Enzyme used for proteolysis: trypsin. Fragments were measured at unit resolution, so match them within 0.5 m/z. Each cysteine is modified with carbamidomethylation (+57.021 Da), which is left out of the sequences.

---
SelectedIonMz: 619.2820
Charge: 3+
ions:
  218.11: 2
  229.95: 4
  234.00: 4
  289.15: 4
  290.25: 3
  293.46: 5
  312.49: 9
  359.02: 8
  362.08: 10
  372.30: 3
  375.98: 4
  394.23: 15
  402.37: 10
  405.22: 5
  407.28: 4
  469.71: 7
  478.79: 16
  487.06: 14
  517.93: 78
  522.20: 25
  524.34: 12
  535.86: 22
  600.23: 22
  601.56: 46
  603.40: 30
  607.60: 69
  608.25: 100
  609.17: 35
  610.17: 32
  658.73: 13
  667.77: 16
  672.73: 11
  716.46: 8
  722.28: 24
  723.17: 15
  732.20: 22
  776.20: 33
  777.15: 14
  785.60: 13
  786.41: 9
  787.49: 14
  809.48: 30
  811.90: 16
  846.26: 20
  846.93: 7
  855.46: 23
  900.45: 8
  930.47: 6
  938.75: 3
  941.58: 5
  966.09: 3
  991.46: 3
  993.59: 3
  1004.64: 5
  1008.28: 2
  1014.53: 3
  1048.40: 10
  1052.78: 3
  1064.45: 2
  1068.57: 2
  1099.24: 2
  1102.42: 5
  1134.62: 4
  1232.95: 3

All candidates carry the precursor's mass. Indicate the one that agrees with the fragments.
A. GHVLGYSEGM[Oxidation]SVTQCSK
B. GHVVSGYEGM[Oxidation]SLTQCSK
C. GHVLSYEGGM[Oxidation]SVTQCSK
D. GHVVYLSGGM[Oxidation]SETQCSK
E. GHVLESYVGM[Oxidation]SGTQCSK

Choose C, GHVLSYEGGM[Oxidation]SVTQCSK. Ion types: b and y; matched: 17 for A, 8 for B, 20 for C, 9 for D and 11 for E.

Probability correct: 99%
Matched peaks: [(234.00, "y2"), (394.23, "y3"), (522.20, "y4"), (312.49, "y5++"), (722.28, "y6"), (362.08, "y6++"), (809.48, "y7"), (405.22, "y7++"), (478.79, "y8++"), (535.86, "y10++"), (600.23, "y11++"), (407.28, "b4"), (900.45, "b9"), (524.34, "b10++"), (1134.62, "b11"), (667.77, "b13++"), (732.20, "b14++"), (811.90, "b15++"), (855.46, "b16++"), (469.71, "y8-H2O++"), (716.46, "y13-H2O++"), (608.25, "b12-H2O++"), (658.73, "b13-H2O++"), (723.17, "y6 13C")]